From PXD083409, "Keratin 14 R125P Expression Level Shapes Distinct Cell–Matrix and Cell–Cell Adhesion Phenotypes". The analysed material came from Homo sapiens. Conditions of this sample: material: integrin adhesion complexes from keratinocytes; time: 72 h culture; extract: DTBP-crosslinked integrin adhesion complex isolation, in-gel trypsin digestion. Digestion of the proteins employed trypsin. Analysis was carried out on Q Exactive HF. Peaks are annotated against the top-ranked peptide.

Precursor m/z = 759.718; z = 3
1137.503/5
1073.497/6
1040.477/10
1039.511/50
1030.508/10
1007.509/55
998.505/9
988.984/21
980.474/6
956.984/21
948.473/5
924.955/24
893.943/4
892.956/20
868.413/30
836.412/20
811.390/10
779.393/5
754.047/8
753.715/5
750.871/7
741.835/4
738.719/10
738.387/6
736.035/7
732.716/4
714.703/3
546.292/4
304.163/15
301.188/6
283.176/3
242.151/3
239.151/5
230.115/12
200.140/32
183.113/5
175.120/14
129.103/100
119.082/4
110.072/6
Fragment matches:
- y1 +R, 175.120
- y2 +E, 304.163
- y4 +LE, 546.292
- y9, 1137.503
- y13^2, 811.390
- y14^2 +N, 868.413
- y15^2 +I, 924.955
- y16^2 +Q, 988.984
- y17^2 +T, 1039.511
- y18^3 +K, 736.035
- b2 +AK, 200.140
- b3 +T, 301.188
- y9-CH4SO, 1073.497
- y13-CH4SO^2, 779.393
- y14-CH4SO^2, 836.412
- y15-CH4SO^2, 892.956
- y16-CH4SO^2, 956.984
- y16-NH3^2, 980.474
- y17-CH4SO^2, 1007.509
- y17-H2O^2, 1030.508
- b2-NH3, 183.113
- b3-H2O, 283.176
- parent-CH4SO^3, 738.387
- parent-H2O^3, 753.715
- parent-NH3^3, 754.047
- TQ internal, 230.115
- QI internal, 242.151
- parent-CH4SO^3 13C, 738.719
Proposed sequence: AKTQINSQLRPMM(ox)SELEER
Reliability: 0.60
Could also be: AKTQINSQLRPM(ox)MSELEER (0.40)
From protein: Laminin subunit gamma-2 (LAMC2, Q13753) | Protein positions: 1130-1148 | Organism: Homo sapiens | Neutral mass: 2276.132 Da